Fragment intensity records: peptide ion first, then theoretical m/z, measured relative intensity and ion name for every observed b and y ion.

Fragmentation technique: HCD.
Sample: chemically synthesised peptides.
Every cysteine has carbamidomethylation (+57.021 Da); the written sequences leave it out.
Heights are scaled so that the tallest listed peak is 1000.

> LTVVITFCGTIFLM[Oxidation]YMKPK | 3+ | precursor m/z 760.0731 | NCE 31
peak_mz:147.113 | height:287 | id:y(1)+ / peak_mz:215.139 | height:497 | id:b(2)+ / peak_mz:244.166 | height:46 | id:y(2)+ / peak_mz:314.207 | height:177 | id:b(3)+ / peak_mz:413.276 | height:160 | id:b(4)+ / peak_mz:876.930 | height:674 | id:y(14)++ / peak_mz:933.472 | height:1000 | id:y(15)++ / peak_mz:983.006 | height:580 | id:y(16)++ / peak_mz:1032.540 | height:420 | id:y(17)++ / peak_mz:1083.064 | height:181 | id:y(18)++

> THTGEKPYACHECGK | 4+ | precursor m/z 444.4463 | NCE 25
peak_mz:147.113 | height:10 | id:y(1)+ / peak_mz:204.134 | height:16 | id:y(2)+ / peak_mz:239.114 | height:448 | id:b(2)+ / peak_mz:315.637 | height:42 | id:y(5)++ / peak_mz:327.664 | height:35 | id:b(6)++ / peak_mz:340.162 | height:50 | id:b(3)+ / peak_mz:364.165 | height:82 | id:y(3)+ / peak_mz:374.488 | height:651 | id:y(9)+++ / peak_mz:376.190 | height:32 | id:b(7)++ / peak_mz:395.652 | height:16 | id:y(6)++
peak_mz:397.183 | height:32 | id:b(4)+ / peak_mz:417.187 | height:57 | id:y(10)+++ / peak_mz:428.193 | height:80 | id:b(11)+++ / peak_mz:431.171 | height:75 | id:y(7)++ / peak_mz:471.207 | height:37 | id:b(12)+++ / peak_mz:479.208 | height:111 | id:y(12)+++ / peak_mz:493.208 | height:100 | id:y(4)+ / peak_mz:512.702 | height:190 | id:y(8)++ / peak_mz:512.891 | height:1000 | id:y(13)+++ / peak_mz:524.550 | height:14 | id:b(13)+++
peak_mz:526.226 | height:196 | id:b(5)+ / peak_mz:543.558 | height:63 | id:b(14)+++ / peak_mz:558.577 | height:131 | id:y(14)+++ / peak_mz:561.229 | height:849 | id:y(9)++ / peak_mz:573.256 | height:27 | id:b(10)++ / peak_mz:625.276 | height:49 | id:y(10)++ / peak_mz:630.266 | height:63 | id:y(5)+ / peak_mz:654.321 | height:96 | id:b(6)+ / peak_mz:689.798 | height:10 | id:y(11)++ / peak_mz:718.308 | height:28 | id:y(12)++
peak_mz:790.297 | height:18 | id:y(6)+ / peak_mz:861.334 | height:52 | id:y(7)+ / peak_mz:1024.397 | height:12 | id:y(8)+

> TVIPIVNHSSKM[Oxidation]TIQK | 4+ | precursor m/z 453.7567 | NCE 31
peak_mz:147.113 | height:215 | id:y(1)+ / peak_mz:201.123 | height:753 | id:b(2)+ / peak_mz:275.171 | height:102 | id:y(2)+ / peak_mz:314.207 | height:49 | id:b(3)+ / peak_mz:359.190 | height:21 | id:y(9)+++ / peak_mz:382.720 | height:11 | id:y(6)++ / peak_mz:388.255 | height:16 | id:y(3)+ / peak_mz:426.236 | height:36 | id:y(7)++ / peak_mz:430.227 | height:17 | id:y(11)+++ / peak_mz:437.761 | height:23 | id:b(8)++
peak_mz:441.908 | height:10 | id:b(12)+++ / peak_mz:467.922 | height:31 | id:y(12)+++ / peak_mz:469.752 | height:74 | id:y(8)++ / peak_mz:489.303 | height:48 | id:y(4)+ / peak_mz:500.273 | height:1000 | id:y(13)+++ / peak_mz:537.968 | height:27 | id:y(14)+++ / peak_mz:538.282 | height:128 | id:y(9)++ / peak_mz:595.303 | height:171 | id:y(10)++ / peak_mz:636.339 | height:211 | id:y(5)+ / peak_mz:644.838 | height:589 | id:y(11)++
peak_mz:701.380 | height:433 | id:y(12)++ / peak_mz:749.906 | height:379 | id:y(13)++ / peak_mz:764.433 | height:31 | id:y(6)+ / peak_mz:806.448 | height:10 | id:y(14)++ / peak_mz:833.453 | height:17 | id:b(15)++ / peak_mz:851.466 | height:67 | id:y(7)+ / peak_mz:938.498 | height:80 | id:y(8)+ / peak_mz:1075.556 | height:16 | id:y(9)+ / peak_mz:1189.599 | height:13 | id:y(10)+

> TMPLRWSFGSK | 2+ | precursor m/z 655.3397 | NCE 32
peak_mz:147.113 | height:116 | id:y(1)+ / peak_mz:233.095 | height:119 | id:b(2)+ / peak_mz:234.145 | height:84 | id:y(2)+ / peak_mz:291.166 | height:102 | id:y(3)+ / peak_mz:330.148 | height:5 | id:b(3)+ / peak_mz:434.227 | height:4 | id:y(7)++ / peak_mz:438.235 | height:43 | id:y(4)+ / peak_mz:490.769 | height:5 | id:y(8)++ / peak_mz:525.267 | height:30 | id:y(5)+ / peak_mz:539.296 | height:1000 | id:y(9)++
peak_mz:599.333 | height:31 | id:b(5)+ / peak_mz:604.816 | height:119 | id:y(10)++ / peak_mz:711.346 | height:29 | id:y(6)+ / peak_mz:785.413 | height:12 | id:b(6)+ / peak_mz:867.447 | height:29 | id:y(7)+ / peak_mz:872.445 | height:33 | id:b(7)+ / peak_mz:980.531 | height:31 | id:y(8)+ / peak_mz:1019.513 | height:42 | id:b(8)+ / peak_mz:1076.535 | height:50 | id:b(9)+ / peak_mz:1077.584 | height:604 | id:y(9)+
peak_mz:1163.567 | height:41 | id:b(10)+ / peak_mz:1208.625 | height:5 | id:y(10)+

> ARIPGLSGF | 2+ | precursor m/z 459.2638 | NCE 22
peak_mz:166.086 | height:772 | id:y(1)+ / peak_mz:223.108 | height:816 | id:y(2)+ / peak_mz:228.146 | height:56 | id:b(2)+ / peak_mz:304.698 | height:13 | id:b(6)++ / peak_mz:310.140 | height:434 | id:y(3)+ / peak_mz:341.230 | height:285 | id:b(3)+ / peak_mz:348.214 | height:103 | id:b(7)++ / peak_mz:376.724 | height:165 | id:b(8)++ / peak_mz:423.224 | height:25 | id:y(4)+ / peak_mz:438.282 | height:18 | id:b(4)+
peak_mz:480.245 | height:13 | id:y(5)+ / peak_mz:495.304 | height:76 | id:b(5)+ / peak_mz:577.298 | height:333 | id:y(6)+ / peak_mz:608.388 | height:944 | id:b(6)+ / peak_mz:690.382 | height:53 | id:y(7)+ / peak_mz:695.420 | height:1000 | id:b(7)+ / peak_mz:752.441 | height:855 | id:b(8)+

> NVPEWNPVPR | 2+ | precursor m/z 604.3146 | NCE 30
peak_mz:175.119 | height:21 | id:y(1)+ / peak_mz:214.119 | height:162 | id:b(2)+ / peak_mz:272.172 | height:77 | id:y(2)+ / peak_mz:311.171 | height:9 | id:b(3)+ / peak_mz:371.240 | height:15 | id:y(3)+ / peak_mz:384.711 | height:13 | id:y(6)++ / peak_mz:468.293 | height:257 | id:y(4)+ / peak_mz:497.759 | height:1000 | id:y(8)++ / peak_mz:547.293 | height:15 | id:y(9)++ / peak_mz:582.336 | height:148 | id:y(5)+
peak_mz:626.293 | height:4 | id:b(5)+ / peak_mz:768.415 | height:357 | id:y(6)+ / peak_mz:897.458 | height:111 | id:y(7)+ / peak_mz:994.510 | height:972 | id:y(8)+

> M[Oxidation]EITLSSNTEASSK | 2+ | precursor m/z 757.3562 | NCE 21
peak_mz:234.145 | height:64 | id:y(2)+ / peak_mz:277.085 | height:428 | id:b(2)+ / peak_mz:321.177 | height:88 | id:y(3)+ / peak_mz:390.169 | height:699 | id:b(3)+ / peak_mz:392.214 | height:69 | id:y(4)+ / peak_mz:491.217 | height:232 | id:b(4)+ / peak_mz:521.257 | height:65 | id:y(5)+ / peak_mz:604.301 | height:184 | id:b(5)+ / peak_mz:622.304 | height:70 | id:y(6)+ / peak_mz:691.333 | height:115 | id:b(6)+
peak_mz:736.347 | height:70 | id:y(7)+ / peak_mz:823.379 | height:308 | id:y(8)+ / peak_mz:892.408 | height:53 | id:b(8)+ / peak_mz:910.411 | height:720 | id:y(9)+ / peak_mz:1023.495 | height:335 | id:y(10)+ / peak_mz:1122.498 | height:29 | id:b(10)+ / peak_mz:1124.543 | height:1000 | id:y(11)+ / peak_mz:1193.535 | height:30 | id:b(11)+ / peak_mz:1237.627 | height:373 | id:y(12)+ / peak_mz:1280.568 | height:33 | id:b(12)+

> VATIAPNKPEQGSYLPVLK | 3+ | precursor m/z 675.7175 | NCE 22
peak_mz:147.113 | height:25 | id:y(1)+ / peak_mz:171.113 | height:137 | id:b(2)+ / peak_mz:260.197 | height:65 | id:y(2)+ / peak_mz:272.160 | height:122 | id:b(3)+ / peak_mz:385.245 | height:56 | id:b(4)+ / peak_mz:456.282 | height:98 | id:b(5)+ / peak_mz:569.402 | height:13 | id:y(5)+ / peak_mz:615.840 | height:15 | id:y(11)++ / peak_mz:647.344 | height:31 | id:b(13)++ / peak_mz:736.909 | height:30 | id:y(13)++
peak_mz:785.435 | height:1000 | id:y(14)++ / peak_mz:820.954 | height:715 | id:y(15)++ / peak_mz:876.519 | height:40 | id:y(8)+ / peak_mz:877.496 | height:208 | id:y(16)++ / peak_mz:883.478 | height:67 | id:b(17)++ / peak_mz:928.020 | height:205 | id:y(17)++ / peak_mz:963.538 | height:59 | id:y(18)++ / peak_mz:1230.673 | height:16 | id:y(11)+